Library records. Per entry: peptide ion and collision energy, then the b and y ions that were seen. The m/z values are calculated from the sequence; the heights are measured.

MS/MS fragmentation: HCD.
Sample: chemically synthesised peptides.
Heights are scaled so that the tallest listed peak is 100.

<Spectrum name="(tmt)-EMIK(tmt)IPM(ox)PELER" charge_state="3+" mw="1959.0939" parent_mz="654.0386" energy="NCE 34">
<productMz>175.119 359.213 417.246 480.801 490.253 537.343 603.337 643.341 659.387 772.435 887.429 893.498</productMz>
<abundance>48 14 19 52 10 100 10 19 24 10 10 10</abundance>
<annotation>"y1" "b1" "y3" "b4++" "b2" "b5++" "b3" "y5" "b7++" "b9++" "y7" "b11++"</annotation>
</Spectrum>

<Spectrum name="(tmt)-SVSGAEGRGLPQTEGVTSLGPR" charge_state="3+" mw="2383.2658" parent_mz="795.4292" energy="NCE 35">
<productMz>175.119 272.172 317.202 329.193 416.271 442.277 487.267 503.303 515.778 529.309 560.324 572.320 620.846 621.328 630.357 631.361 684.875 729.425 735.399 760.404 784.431 786.447 799.920 812.942 817.425 828.431 877.463 877.965 912.982 915.489 928.489 941.492 972.005 973.526 985.008 1016.537 1028.547 1034.543 1057.058 1105.584 1143.632 1144.596 1241.648 1354.733 1411.754</productMz>
<abundance>16 8 37 12 25 7 36 14 11 10 9 29 3 31 18 30 15 8 13 54 4 62 38 100 13 37 7 26 6 22 26 24 39 3 54 38 21 41 31 29 8 15 99 8 26</abundance>
<annotation>"y1" "y2" "b1" "y3" "b2" "y4" "b8++" "b3" "b9++" "y5" "b4" "b10++" "b11++" "y12++" "y6" "b5" "b12++" "y7" "b13++" "b6" "y15++" "y8" "b14++" "y16++" "b7" "b15++" "y17++" "b16++" "y18++" "y9" "b17++" "y19++" "b18++" "b8" "y20++" "y10" "b19++" "y21++" "b20++" "b21++" "b10" "y11" "y12" "y13" "y14"</annotation>
</Spectrum>

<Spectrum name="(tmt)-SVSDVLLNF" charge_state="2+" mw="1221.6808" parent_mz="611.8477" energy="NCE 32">
<productMz>166.086 280.129 317.202 393.213 416.271 503.303 618.330 717.398 830.482 943.566 1057.609</productMz>
<abundance>6 16 1 2 3 2 55 100 100 20 2</abundance>
<annotation>"y1" "y2" "b1" "y3" "b2" "b3" "b4" "b5" "b6" "b7" "b8"</annotation>
</Spectrum>

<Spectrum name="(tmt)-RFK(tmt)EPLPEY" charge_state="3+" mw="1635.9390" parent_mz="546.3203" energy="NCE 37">
<productMz>182.081 311.124 386.271 408.177 445.802 510.324 558.850 615.392 663.919 728.440</productMz>
<abundance>38 7 7 72 8 63 49 100 8 31</abundance>
<annotation>"y1" "y2" "b1" "y3" "b3++" "b4++" "b5++" "b6++" "b7++" "b8++"</annotation>
</Spectrum>

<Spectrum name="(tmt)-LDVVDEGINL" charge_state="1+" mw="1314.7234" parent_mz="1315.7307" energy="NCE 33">
<productMz>246.145 343.254 458.281 557.350 656.418 771.445 900.488 957.509 1070.593 1184.636</productMz>
<abundance>2 17 91 60 47 100 38 55 29 19</abundance>
<annotation>"y2" "b1" "b2" "b3" "b4" "b5" "b6" "b7" "b8" "b9"</annotation>
</Spectrum>

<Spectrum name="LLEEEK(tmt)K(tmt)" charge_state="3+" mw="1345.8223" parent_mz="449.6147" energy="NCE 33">
<productMz>227.175 367.270 376.276 431.792 496.313 560.834 617.376</productMz>
<abundance>8 10 13 13 33 100 24</abundance>
<annotation>"b2" "y2++" "y1" "y3++" "y4++" "y5++" "y6++"</annotation>
</Spectrum>

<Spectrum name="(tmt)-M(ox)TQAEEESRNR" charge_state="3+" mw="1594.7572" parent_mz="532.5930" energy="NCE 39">
<productMz>175.119 266.651 289.162 331.172 395.694 495.734 559.763 606.312 610.287 677.349 711.330 790.380 806.392</productMz>
<abundance>38 74 11 29 46 9 100 9 36 12 7 6 9</abundance>
<annotation>"y1" "y4++" "y2" "y5++" "y6++" "y8++" "y9++" "b3" "y10++" "b4" "b10++" "y6" "b5"</annotation>
</Spectrum>

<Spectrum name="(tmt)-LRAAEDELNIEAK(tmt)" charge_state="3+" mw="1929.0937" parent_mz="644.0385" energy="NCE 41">
<productMz>250.181 285.700 321.218 343.254 376.276 385.740 443.253 447.313 499.355 507.775 564.317 570.393 576.355 621.338 641.430 677.880 689.440 770.472 803.482 885.499 916.567 1014.542 1045.609 1127.626 1241.669</productMz>
<abundance>5 1 2 4 38 11 100 62 3 52 15 1 57 33 1 1 16 6 10 36 2 20 1 5 12</abundance>
<annotation>"b2++" "b3++" "b4++" "b1" "y1" "b5++" "b6++" "y2" "b2" "b7++" "b8++" "b3" "y3" "b9++" "b4" "b10++" "y4" "b5" "y5" "b6" "y6" "b7" "y7" "b8" "b9"</annotation>
</Spectrum>

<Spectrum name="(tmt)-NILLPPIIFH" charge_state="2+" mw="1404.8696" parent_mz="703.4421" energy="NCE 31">
<productMz>156.077 303.145 344.213 416.229 457.297 570.381 626.366 683.465 723.419 780.518 990.655 1103.739 1250.807</productMz>
<abundance>52 39 4 9 7 21 2 100 13 3 14 8 5</abundance>
<annotation>"y1" "y2" "b1" "y3" "b2" "b3" "y5" "b4" "y6" "b5" "b7" "b8" "b9"</annotation>
</Spectrum>

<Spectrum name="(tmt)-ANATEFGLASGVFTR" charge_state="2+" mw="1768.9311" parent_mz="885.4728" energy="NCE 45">
<productMz>175.119 276.167 301.207 415.250 423.235 486.287 522.303 579.325 587.335 666.357 716.378 737.394 850.478 863.446 907.500 920.468 1033.552 1054.568 1104.589 1183.611 1191.621 1248.642 1284.658 1355.695</productMz>
<abundance>95 17 89 100 12 50 5 12 38 8 71 8 3 20 8 56 8 9 3 3 2 1 2 2</abundance>
<annotation>"y1" "y2" "b1" "b2" "y3" "b3" "y4" "y5" "b4" "y6" "b5" "y7" "y8" "b6" "y9" "b7" "b8" "y10" "b9" "y11" "b10" "b11" "y12" "y13"</annotation>
</Spectrum>

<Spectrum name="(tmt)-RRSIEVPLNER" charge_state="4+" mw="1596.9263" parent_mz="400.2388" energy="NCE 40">
<productMz>175.119 210.473 271.690 291.182 304.162 314.674 315.206 324.205 356.556 371.748 418.204 436.269 485.803 531.289 628.341 871.531</productMz>
<abundance>22 5 2 41 7 2 6 3 2 7 32 100 9 15 8 1</abundance>
<annotation>"y1" "b3+++" "b2++" "b5+++" "y2" "y5++" "b3++" "b6+++" "b7+++" "b4++" "y3" "b5++" "b6++" "y4" "y5" "b5"</annotation>
</Spectrum>

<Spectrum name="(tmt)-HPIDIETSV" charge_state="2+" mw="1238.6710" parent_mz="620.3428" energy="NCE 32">
<productMz>118.086 205.118 306.166 346.700 367.229 403.242 435.209 464.282 467.763 518.287 561.803 577.366 692.393 805.477 873.456 934.520 1035.567 1122.599</productMz>
<abundance>6 38 11 100 49 45 2 3 81 23 4 26 62 26 1 41 8 1</abundance>
<annotation>"y1" "y2" "y3" "b4++" "b1" "b5++" "y4" "b2" "b6++" "b7++" "b8++" "b3" "b4" "b5" "y8" "b6" "b7" "b8"</annotation>
</Spectrum>

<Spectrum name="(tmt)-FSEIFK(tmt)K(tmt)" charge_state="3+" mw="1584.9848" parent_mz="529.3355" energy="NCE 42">
<productMz>367.270 376.276 377.239 440.805 464.271 497.347 561.868 593.313 605.384 706.397 733.534 853.466 880.602 993.686 1122.729 1209.761</productMz>
<abundance>10 100 58 24 26 27 12 85 64 50 11 20 14 4 2 5</abundance>
<annotation>"y2++" "y1" "b1" "y3++" "b2" "y4++" "y5++" "b3" "y6++" "b4" "y2" "b5" "y3" "y4" "y5" "y6"</annotation>
</Spectrum>